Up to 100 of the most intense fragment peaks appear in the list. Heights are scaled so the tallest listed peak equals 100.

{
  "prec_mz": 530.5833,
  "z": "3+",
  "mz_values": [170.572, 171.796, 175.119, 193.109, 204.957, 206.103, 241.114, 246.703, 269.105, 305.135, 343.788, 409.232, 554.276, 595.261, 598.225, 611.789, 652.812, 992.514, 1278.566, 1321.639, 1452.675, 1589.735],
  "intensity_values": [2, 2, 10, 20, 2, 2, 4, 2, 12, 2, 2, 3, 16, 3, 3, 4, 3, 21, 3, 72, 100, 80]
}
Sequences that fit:
- HMVDDAQNNRPHR 0.99
Mods: none
Calculated mass: 1588.7277 Da
Precursor error: +0.2 ppm
Intensity explained: 90%
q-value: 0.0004
Neutral mass: 1588.728 Da
Peptide ends: one end was not made by the enzyme
Order not fixed by the main ion series: A6-R10
Peak identities: 175.12: y(1) | 241.11: a(2) | 269.11: b(2) | 409.23: y(3) | 554.28: y(9)^2 | 598.23: b(5) | 611.79: y(10)^2 | 652.81: y(11)-17^2 | 992.51: y(8) | 1278.57: b(11) | 1321.64: y(11) | 1452.68: y(12) | 1589.74: p

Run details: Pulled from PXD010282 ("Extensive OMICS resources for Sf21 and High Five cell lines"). The study covers Spodoptera frugiperda and Trichoplusia ni. Sample details: strain: High Five; material: cells; extract: tryptic peptides, high pH reversed-phase prefractionated; method: MaxQuant Andromeda peak list, HCD FTMS. The digesting enzyme was trypsin. Fragment m/z values are singly charged equivalents where a charge could be assigned, and as recorded otherwise.